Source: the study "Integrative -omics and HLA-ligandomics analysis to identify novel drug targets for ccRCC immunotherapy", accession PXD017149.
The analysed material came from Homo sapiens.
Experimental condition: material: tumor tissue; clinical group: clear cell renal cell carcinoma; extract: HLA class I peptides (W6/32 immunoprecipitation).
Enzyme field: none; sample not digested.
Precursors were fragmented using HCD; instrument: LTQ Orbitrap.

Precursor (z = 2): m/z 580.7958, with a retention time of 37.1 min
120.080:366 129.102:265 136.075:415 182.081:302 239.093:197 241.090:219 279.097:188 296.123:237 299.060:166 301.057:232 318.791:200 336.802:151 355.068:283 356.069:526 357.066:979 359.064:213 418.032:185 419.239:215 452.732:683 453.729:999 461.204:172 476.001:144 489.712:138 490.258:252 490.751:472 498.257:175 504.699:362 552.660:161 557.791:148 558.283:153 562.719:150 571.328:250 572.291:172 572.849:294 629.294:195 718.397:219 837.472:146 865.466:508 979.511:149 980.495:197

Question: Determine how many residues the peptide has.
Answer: It contains 9 residues.

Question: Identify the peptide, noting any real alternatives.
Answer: KRSAQFFNY
Confidence: confident

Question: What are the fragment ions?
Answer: 120.080: imm F | 136.075: imm Y | 182.081: y1 | 279.097: y2-NH3 | 296.123: y2 | 490.258: b8^2 | 571.328: b5 | 718.397: b6 | 837.472: a7 | 865.466: b7 | 979.511: b8